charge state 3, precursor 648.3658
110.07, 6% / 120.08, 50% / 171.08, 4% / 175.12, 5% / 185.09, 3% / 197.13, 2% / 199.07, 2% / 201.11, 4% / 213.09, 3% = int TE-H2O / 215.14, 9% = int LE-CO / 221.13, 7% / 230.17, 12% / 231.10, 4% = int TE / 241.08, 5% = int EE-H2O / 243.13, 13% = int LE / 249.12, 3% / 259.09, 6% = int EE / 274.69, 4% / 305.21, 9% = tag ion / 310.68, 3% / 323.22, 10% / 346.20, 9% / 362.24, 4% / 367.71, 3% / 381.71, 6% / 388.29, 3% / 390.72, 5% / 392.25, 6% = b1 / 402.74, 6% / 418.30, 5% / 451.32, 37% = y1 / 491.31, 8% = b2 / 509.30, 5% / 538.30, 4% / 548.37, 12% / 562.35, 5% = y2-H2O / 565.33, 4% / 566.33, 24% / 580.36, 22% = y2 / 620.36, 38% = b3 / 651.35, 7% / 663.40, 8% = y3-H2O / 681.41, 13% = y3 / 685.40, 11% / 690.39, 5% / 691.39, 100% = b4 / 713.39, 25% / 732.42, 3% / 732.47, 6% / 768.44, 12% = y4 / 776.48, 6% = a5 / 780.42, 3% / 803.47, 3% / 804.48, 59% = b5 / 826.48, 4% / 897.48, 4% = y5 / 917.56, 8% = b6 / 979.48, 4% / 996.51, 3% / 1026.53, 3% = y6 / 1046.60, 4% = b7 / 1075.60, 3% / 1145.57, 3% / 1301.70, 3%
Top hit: (+304.21)-SVEAILEESTEK(+304.21) (confidence 99%)
Formula: C72[13C]14H145N15[15N]4O30
Calculated monoisotopic mass: 1942.0756 Da
Bonds covered: 11 of 11
Protein match: Ubiquitin carboxyl-terminal hydrolase 47 (USP47, Q96K76)
Residues: 868-879
Species: Homo sapiens
Order not fixed by the main ion series: none

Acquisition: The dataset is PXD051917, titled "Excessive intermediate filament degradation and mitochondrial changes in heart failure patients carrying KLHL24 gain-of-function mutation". Organism(s): Homo sapiens. Digested with trypsin. Spectra were recorded on Orbitrap Exploris 480 using HCD fragmentation.